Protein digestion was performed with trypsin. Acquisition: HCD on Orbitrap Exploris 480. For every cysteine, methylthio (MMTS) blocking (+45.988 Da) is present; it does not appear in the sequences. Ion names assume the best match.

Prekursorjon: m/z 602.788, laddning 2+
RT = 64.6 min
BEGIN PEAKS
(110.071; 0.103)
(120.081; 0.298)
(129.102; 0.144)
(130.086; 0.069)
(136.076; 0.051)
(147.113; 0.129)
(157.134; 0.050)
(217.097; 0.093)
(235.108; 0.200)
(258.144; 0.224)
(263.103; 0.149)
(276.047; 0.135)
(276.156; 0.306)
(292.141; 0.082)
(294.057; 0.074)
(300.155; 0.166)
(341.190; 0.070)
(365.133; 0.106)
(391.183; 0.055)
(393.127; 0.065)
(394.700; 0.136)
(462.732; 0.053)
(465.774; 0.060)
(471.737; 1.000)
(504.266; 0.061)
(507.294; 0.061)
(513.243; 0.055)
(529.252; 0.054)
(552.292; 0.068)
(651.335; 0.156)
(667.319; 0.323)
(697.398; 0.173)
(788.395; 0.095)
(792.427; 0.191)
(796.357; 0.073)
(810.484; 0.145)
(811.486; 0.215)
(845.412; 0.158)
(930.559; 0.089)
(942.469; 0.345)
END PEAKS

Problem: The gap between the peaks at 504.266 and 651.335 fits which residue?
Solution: The observed gap, 147.069, agrees with the residue mass of phenylalanine (F), 147.068.

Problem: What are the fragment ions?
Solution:
ion	m/z
y1 +K	147.11
y2 +E	276.16
y3 +D	391.18
y4 +L	504.27
y5 +F	651.34
y6 +H	788.40
y6^2+	394.70
y7 +G	845.41
y8 +P	942.47
y8^2+	471.74
y9^2+ +D	529.25
b2 +FD	263.10
y1-H2O	129.10
y1-NH3	130.09
y2-H2O	258.14
y8-H2O^2+	462.73
a2	235.11
PGH internal	292.14
HFLD internal	513.24
PGHFL internal	552.29
PGHFLD internal	667.32
H immonium	110.07
F immonium	120.08

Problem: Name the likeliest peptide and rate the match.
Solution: FDPGHFLDEK, confident, 99%

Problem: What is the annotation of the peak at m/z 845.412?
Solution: m/z 845.412 is labelled y7, which refers to the last 7 residues (GHFLDEK), charge 1+.